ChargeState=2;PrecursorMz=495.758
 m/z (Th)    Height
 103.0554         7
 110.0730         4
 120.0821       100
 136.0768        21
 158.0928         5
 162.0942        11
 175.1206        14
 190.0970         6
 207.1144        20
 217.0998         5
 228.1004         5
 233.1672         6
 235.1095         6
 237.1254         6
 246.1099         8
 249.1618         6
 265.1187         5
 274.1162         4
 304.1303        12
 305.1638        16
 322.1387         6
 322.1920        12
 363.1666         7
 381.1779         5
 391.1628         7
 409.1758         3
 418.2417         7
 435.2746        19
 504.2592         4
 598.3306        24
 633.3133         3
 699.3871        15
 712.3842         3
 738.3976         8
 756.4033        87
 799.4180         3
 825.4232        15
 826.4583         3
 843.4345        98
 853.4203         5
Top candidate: FSGTYLFR
Assignment confidence: 99%
Modifications: none
Molecular formula: C48H67N11O12
Intensity explained: 83%
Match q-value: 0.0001
Protein: Prostate and testis expressed 2 (A0A5F9DGB4)
Residues: 75-82
Neutral mass: 989.501 Da
Ions assigned:
120.0821: immonium F
136.0768: immonium Y
158.0928: y1-NH3
175.1206: y1
207.1144: a2
217.0998: b2-H2O
228.1004: int SGT-H2O
235.1095: b2
237.1254: int TY-CO
246.1099: int SGT
265.1187: int TY
274.1162: b3-H2O
305.1638: y2-NH3
322.1920: y2
409.1758: int SGTY
418.2417: y3-NH3
435.2746: y3
598.3306: y4
699.3871: y5
738.3976: y6-H2O
756.4033: y6
825.4232: y7-H2O
843.4345: y7

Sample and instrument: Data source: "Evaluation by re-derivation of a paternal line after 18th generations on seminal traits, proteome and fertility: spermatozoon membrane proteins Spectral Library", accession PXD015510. The sample originates from Oryctolagus cuniculus cuniculus. Peptides were produced with trypsin as the protease. The spectra were recorded on TripleTOF 5600.